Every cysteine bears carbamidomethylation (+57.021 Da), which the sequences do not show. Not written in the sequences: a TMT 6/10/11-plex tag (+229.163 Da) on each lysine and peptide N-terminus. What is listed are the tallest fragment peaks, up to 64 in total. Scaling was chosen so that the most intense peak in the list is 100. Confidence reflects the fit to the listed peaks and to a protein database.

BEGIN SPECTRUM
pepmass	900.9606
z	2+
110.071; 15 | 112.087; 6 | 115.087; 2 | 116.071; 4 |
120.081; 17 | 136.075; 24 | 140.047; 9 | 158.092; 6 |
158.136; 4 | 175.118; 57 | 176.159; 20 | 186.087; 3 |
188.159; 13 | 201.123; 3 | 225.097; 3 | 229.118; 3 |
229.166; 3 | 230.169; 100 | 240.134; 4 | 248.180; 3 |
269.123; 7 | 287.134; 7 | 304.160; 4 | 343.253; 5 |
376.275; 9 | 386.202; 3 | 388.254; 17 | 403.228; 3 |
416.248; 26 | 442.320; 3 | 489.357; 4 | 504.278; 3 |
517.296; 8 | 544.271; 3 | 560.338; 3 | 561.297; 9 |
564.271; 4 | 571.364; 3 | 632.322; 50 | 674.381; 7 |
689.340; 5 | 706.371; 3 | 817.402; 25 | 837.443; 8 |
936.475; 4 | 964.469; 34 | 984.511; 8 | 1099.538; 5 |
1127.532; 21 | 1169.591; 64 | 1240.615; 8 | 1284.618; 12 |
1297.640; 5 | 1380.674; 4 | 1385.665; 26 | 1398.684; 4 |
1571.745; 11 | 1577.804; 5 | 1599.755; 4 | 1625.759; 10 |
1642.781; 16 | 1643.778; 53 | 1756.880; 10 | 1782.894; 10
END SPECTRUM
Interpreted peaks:
  230.169 whole tag
  1169.591 y10
  175.118 y1
  632.322 b3
  964.469 b6
  1385.665 y12
  416.248 b1
  817.402 b5
  136.075 Y immonium
  1127.532 b7
  388.254 a1
  120.081 F immonium
  1284.618 y11
  561.297 y5
  517.296 b2
  984.511 y8
  837.443 y7
  1240.615 b8
  287.134 y2-NH3
  674.381 y6
  112.087 R-NH3 immonium
  158.092 y1-NH3
  1099.538 a7
  689.340 b4
  1297.640 b9
  304.160 y2
  936.475 a6
  1398.684 b10
  1380.674 b10-H2O
  403.228 y3
  386.202 y3-NH3
  544.271 y5-NH3
  201.123 internal-TV
  229.118 internal-VE
  504.278 y4
  186.087 internal-GQ
Peptide call: WTN[Deamidated]GQFYLGTVER (firm, 99%)
Mods: deamidation on N3
Calculated monoisotopic mass: 1799.9045 Da
Intensity explained: 71%
Bonds covered: 12 of 12
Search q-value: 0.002
Organism: Nematostella vectensis

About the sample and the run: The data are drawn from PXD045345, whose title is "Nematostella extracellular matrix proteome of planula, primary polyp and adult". The specimen is from Nematostella vectensis. The sample: material: decellularized mesoglea (extracellular matrix). Protein cleavage by trypsin. Instrument used: Q Exactive.